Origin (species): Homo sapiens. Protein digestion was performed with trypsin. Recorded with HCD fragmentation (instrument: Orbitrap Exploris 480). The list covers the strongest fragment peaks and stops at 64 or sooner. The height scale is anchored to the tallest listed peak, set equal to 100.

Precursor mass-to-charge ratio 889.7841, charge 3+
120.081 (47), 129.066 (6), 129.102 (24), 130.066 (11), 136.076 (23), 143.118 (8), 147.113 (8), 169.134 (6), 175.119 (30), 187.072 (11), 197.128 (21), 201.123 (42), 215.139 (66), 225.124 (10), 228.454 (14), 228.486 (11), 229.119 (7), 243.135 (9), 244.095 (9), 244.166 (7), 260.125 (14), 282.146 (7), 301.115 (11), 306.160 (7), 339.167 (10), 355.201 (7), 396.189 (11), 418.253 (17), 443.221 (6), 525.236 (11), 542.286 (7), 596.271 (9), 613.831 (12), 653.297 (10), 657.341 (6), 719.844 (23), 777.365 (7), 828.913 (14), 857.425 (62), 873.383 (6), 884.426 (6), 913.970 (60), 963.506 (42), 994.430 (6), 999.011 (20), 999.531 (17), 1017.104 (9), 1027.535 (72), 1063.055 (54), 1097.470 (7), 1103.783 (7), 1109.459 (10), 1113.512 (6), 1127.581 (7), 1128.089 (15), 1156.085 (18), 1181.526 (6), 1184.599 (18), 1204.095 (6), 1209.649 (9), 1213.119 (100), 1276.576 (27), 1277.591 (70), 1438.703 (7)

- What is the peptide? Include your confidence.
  {"EIGGGEAGAVIGGSAGASPPSTLTPDSRR": 0.99}

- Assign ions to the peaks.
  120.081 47 unknown
129.066 6 internal AG
129.102 24 unknown
130.066 11 unknown
136.076 23 unknown
143.118 8 unknown
147.113 8 unknown
169.134 6 unknown
175.119 30 y1
187.072 11 internal GE
197.128 21 unknown
201.123 42 unknown
215.139 66 a2
225.124 10 b2-H2O
228.454 14 unknown
228.486 11 unknown
229.119 7 unknown
243.135 9 b2
244.095 9 internal GGE
244.166 7 unknown
260.125 14 unknown
282.146 7 b3-H2O
301.115 11 internal GGGE
306.160 7 unknown
339.167 10 b4-H2O
355.201 7 unknown
396.189 11 b5-H2O
418.253 17 y3
443.221 6 unknown
525.236 11 b6-H2O
542.286 7 unknown
596.271 9 b7-H2O
613.831 12 y11++
653.297 10 b8-H2O
657.341 6 y12++
719.844 23 unknown
777.365 7 unknown
828.913 14 y17++
857.425 62 y18++
873.383 6 unknown
884.426 6 unknown
913.970 60 y19++
963.506 42 y20++
994.430 6 unknown
999.011 20 y21++
999.531 17 unknown
1017.104 9 unknown
1027.535 72 y22++
1063.055 54 y23++
1097.470 7 unknown
1103.783 7 unknown
1109.459 10 unknown
1113.512 6 unknown
1127.581 7 y24++
1128.089 15 y24++ isotope
1156.085 18 y25++
1181.526 6 unknown
1184.599 18 y26++
1204.095 6 y27-H2O++
1209.649 9 unknown
1213.119 100 y27++
1276.576 27 unknown
1277.591 70 unknown
1438.703 7 unknown

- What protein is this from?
  Induced myeloid leukemia cell differentiation protein Mcl-1 (MCL1, Q07820), residues 47 to 75.

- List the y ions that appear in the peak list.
  y1, y3, y11, y12, y17, y18, y19, y20, y21, y22, y23, y24, y25, y26 and y27.